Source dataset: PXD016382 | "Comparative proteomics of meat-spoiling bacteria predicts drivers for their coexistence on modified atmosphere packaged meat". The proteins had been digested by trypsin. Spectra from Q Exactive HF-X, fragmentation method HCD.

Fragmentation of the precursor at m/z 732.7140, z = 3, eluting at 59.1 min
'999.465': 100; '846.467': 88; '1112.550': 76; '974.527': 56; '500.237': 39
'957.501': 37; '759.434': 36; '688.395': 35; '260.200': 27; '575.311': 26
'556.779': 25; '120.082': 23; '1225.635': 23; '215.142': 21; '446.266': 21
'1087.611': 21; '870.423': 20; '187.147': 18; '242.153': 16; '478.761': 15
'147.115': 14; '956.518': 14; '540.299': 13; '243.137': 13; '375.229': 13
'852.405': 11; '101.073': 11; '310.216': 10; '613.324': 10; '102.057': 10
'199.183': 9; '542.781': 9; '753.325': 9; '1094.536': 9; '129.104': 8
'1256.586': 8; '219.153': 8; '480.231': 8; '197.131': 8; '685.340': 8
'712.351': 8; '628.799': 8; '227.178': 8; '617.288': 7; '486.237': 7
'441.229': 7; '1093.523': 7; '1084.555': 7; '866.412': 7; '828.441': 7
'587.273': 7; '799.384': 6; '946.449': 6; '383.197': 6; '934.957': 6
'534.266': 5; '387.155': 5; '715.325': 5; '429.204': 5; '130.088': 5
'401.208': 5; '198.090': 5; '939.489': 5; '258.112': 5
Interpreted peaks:
* 101.073 = imm Q
* 102.057 = imm E
* 120.082 = imm F
* 187.147 = a2
* 197.131 = b2-H2O
* 215.142 = b2
* 310.216 = b3-H2O
* 480.231 = y4
* 617.288 = y5
* 628.799 = y10^2+
* 685.340 = y11^2+
* 934.957 = y15^2+
* 946.449 = y8
* 1093.523 = y9
* 1094.536 = y9 M+1
* 1256.586 = y10
Proposed peptides:
1. LTIEEQILYFSELHGM(+15.99)TR, probability 99%
Mods: oxidation on M16
Molecular formula: C98H154N24O31S
Calculated mass: 2195.0933 Da
Error: +12.2 ppm
Share of listed intensity explained: 16%
Bond coverage: 8 of 17
Observed mass: 2195.120 Da
Residues the ladder does not order: L1-T2, E4-I7, S11-L13, G15-R18